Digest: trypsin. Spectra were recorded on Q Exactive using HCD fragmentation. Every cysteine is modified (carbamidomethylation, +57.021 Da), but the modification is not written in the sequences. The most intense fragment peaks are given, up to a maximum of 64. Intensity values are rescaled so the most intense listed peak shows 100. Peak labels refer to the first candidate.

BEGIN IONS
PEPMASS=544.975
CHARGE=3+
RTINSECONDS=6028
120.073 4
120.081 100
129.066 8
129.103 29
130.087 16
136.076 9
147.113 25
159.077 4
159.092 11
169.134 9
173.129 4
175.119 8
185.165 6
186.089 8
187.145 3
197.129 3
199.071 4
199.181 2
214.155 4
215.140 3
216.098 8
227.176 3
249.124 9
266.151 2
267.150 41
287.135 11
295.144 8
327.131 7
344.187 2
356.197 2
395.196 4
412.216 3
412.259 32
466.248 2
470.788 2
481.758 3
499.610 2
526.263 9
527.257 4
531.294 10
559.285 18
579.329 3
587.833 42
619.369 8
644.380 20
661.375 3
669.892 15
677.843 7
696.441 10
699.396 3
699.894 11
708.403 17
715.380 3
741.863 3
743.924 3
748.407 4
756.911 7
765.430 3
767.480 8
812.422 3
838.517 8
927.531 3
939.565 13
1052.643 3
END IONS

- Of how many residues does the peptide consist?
  16 amino acid residues.

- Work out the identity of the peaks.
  {"147.113": "y1", "412.259": "y4", "696.441": "y7", "767.480": "y8", "838.517": "y9", "939.565": "y10", "1052.643": "y11", "619.369": "y13^2", "669.892": "y14^2", "295.144": "b2", "129.103": "y1-H2O", "130.087": "y1-NH3", "661.375": "y14-NH3^2", "267.150": "a2", "129.066": "int. AG", "159.077": "int. TG", "169.134": "int. VP-CO", "186.089": "int. GQ", "187.145": "int. IT-CO", "197.129": "int. VP", "215.140": "int. IT", "249.124": "int. FT", "266.151": "int. PPA", "287.135": "int. TGQ", "120.081": "F immonium"}

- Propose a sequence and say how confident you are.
  * FFTGQITAAGKVPPAK: high, 99%

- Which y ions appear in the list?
  y1, y4, y7, y8, y9, y10, y11, y13 and y14.

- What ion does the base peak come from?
  Peak m/z 120.081 -> F immonium: the immonium ion of phenylalanine.

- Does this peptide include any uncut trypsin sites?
  No cut occurred after K11, so the count is 1.

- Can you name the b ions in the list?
  b2.